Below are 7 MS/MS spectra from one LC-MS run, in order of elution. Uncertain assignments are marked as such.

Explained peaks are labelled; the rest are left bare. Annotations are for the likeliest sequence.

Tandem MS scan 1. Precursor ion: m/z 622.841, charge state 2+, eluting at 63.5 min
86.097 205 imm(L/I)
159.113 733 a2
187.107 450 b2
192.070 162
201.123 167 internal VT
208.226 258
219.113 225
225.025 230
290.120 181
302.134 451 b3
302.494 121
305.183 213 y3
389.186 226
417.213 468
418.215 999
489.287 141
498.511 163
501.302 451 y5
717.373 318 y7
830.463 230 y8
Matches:
1. SVDIITDPVTGK, confident
Elemental formula: C54H93N13O20
Explained intensity: 50%
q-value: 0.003

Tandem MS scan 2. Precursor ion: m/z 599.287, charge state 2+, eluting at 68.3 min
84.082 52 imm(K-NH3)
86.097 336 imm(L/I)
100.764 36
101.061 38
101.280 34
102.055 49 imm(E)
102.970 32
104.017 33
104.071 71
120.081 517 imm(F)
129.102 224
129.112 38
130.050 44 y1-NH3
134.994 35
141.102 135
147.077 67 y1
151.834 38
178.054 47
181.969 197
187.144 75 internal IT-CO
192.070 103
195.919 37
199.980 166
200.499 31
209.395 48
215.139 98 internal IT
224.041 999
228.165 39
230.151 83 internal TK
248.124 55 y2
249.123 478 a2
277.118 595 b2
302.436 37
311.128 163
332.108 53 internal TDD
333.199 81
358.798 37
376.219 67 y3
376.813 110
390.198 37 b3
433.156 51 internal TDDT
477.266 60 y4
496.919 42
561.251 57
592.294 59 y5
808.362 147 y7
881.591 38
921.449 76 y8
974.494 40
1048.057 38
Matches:
1. FEITDDTKTQ, confident
Elemental formula: C51H80N12O21
Explained intensity: 50%
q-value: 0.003

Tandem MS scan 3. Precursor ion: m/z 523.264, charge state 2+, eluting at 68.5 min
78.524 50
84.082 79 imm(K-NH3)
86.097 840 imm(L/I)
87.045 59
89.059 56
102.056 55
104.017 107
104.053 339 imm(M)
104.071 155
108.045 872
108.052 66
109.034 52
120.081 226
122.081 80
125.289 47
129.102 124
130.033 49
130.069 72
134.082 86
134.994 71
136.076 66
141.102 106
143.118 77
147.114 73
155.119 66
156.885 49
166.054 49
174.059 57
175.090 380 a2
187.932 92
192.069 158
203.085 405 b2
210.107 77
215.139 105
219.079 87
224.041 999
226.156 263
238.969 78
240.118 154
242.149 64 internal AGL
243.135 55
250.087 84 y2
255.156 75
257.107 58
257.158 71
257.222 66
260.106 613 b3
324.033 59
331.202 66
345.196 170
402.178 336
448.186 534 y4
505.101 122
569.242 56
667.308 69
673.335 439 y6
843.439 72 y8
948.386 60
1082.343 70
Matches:
1. MAGLPKPTGC[+71.0371], possible

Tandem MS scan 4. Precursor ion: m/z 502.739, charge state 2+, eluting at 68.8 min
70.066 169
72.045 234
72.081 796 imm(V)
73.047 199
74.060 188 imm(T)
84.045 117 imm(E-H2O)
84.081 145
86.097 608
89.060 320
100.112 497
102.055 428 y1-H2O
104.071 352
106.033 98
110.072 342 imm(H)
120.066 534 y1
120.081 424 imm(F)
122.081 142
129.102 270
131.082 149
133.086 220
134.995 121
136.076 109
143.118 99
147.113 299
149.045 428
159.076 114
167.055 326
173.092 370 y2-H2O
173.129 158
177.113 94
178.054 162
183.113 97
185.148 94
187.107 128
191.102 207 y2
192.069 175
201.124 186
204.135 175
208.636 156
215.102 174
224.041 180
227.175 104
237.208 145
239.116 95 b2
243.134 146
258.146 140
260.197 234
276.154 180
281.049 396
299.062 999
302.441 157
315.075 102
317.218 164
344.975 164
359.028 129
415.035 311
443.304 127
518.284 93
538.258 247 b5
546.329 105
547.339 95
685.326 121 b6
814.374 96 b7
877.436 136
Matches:
1. HTVAEFEAT, confident
Elemental formula: C44H65N11O16
Explained intensity: 27%
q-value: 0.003

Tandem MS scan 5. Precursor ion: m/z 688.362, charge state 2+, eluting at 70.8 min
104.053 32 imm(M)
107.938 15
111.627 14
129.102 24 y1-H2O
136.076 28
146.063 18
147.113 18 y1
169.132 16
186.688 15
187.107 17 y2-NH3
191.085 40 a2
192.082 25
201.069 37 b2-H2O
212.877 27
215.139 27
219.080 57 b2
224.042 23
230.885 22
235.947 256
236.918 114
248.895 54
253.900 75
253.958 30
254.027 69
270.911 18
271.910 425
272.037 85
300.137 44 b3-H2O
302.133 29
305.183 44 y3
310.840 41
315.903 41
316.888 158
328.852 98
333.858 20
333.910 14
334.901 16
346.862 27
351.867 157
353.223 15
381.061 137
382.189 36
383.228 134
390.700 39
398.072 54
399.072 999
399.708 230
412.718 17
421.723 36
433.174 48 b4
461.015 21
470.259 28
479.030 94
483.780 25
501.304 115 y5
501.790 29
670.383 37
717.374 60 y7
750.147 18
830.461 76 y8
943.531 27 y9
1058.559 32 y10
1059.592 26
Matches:
1. MSVDIITDPVTGK, probable
Elemental formula: C59H102N14O21S
Explained intensity: 15%
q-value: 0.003

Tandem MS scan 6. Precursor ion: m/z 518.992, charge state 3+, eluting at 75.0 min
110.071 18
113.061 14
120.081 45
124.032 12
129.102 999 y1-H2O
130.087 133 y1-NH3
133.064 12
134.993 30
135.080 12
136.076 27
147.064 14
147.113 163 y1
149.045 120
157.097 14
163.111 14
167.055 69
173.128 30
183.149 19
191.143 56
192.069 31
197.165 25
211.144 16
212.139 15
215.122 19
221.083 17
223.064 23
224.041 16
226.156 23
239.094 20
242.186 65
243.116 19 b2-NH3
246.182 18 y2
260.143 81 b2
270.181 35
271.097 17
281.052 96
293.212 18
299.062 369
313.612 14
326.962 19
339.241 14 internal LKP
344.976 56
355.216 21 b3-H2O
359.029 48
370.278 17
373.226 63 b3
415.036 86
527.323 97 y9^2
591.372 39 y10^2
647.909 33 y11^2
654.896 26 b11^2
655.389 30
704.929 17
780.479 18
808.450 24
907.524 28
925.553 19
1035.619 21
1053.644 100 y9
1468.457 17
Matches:
1. MKLKPLNDRVLVK picked at isotope +1, probable
Elemental formula: C70H128N20O17S
Explained intensity: 51%

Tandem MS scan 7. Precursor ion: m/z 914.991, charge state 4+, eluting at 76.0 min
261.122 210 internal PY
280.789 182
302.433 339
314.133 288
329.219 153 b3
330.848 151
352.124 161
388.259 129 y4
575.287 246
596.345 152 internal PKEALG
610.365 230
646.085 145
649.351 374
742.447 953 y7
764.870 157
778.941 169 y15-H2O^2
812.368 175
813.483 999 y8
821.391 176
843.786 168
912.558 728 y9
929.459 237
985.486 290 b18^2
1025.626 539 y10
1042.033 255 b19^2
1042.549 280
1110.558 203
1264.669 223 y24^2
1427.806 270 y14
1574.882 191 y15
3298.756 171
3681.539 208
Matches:
1. SIKPYEGKPEPGDIESELLFTETALVAPKEALGK, probable
Elemental formula: C166H266N38O54
Explained intensity: 57%
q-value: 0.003

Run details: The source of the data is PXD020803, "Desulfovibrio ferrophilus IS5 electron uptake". Sample source (organism): Desulfovibrio ferrophilus. Experimental condition: strain: IS5; material: whole cells. The proteins had been digested by trypsin. Run on Q Exactive HF.